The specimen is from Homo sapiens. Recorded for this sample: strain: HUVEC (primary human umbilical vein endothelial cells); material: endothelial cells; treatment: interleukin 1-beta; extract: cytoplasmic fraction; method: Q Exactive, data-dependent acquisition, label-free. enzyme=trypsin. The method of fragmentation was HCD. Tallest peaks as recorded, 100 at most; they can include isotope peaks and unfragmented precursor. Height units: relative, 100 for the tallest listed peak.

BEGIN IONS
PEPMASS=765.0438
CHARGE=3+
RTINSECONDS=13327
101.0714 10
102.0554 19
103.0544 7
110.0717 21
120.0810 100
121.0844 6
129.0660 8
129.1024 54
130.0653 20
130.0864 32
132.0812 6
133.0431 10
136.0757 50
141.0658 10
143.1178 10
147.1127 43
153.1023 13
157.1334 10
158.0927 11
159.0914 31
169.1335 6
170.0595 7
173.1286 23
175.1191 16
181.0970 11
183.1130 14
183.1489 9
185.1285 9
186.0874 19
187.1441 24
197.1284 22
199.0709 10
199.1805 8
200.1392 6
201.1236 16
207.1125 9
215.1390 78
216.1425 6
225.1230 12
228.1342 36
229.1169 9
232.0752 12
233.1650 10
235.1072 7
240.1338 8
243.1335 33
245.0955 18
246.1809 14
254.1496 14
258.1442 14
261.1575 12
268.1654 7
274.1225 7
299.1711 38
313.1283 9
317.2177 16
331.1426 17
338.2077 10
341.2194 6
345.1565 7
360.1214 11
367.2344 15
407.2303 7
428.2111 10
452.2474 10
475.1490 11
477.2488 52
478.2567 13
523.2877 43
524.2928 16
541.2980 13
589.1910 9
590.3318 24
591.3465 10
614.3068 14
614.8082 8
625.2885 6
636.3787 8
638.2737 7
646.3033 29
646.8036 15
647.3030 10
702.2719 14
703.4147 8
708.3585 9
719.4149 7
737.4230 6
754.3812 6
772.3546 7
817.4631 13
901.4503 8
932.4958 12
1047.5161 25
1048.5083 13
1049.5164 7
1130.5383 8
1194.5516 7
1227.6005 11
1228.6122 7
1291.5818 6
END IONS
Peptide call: ELLNALFSNPM(+15.99)DDNLIC(+57.02)AVK
Certainty: confident
Monoisotopic mass: 2292.1130 Da
Mass error: -1.5 ppm
Intensity explained: 54%
Observed mass: 2292.110 Da
Order not shown by the fragments: E1-L2, L3-A5, L6-N9
Fragment matches: 147.1127 y1 +K, 246.1809 y2 +V, 317.2177 y3 +A, 477.2488 y4 +C(+57.02), 590.3318 y5 +I, 703.4147 y6 +L, 817.4631 y7 +N, 1047.5161 y9 +DD, 1194.5516 y10 +M(+15.99), 646.3033 y11(2+) +P, 243.1335 b2 +EL, 541.2980 b5 +LNA, 129.1024 y1-H2O, 130.0864 y1-NH3, 1227.6005 y11-CH4SO, 614.3068 y11-CH4SO(2+), 225.1230 b2-H2O, 338.2077 b3-H2O, 452.2474 b4-H2O, 523.2877 b5-H2O, 102.0554 a1, 215.1390 a2, 299.1711 int LNA, 331.1426 int C(+57.02)AV, 341.2194 int LLN, 345.1565 int IC(+57.02)A, 360.1214 int PM(+15.99)D, 475.1490 int PM(+15.99)DD, 589.1910 int PM(+15.99)DDN, 702.2719 int PM(+15.99)DDNL, 120.0810 imm(F), 133.0431 imm(C(cam)), 121.0844 imm(F) 13C, 216.1425 a2 13C, 478.2567 y4 13C, 524.2928 b5-H2O 13C, 614.8082 y11-CH4SO(2+) 13C, 646.8036 y11(2+) 13C, 647.3030 y11(2+) 13C2, 1228.6122 y11-CH4SO 13C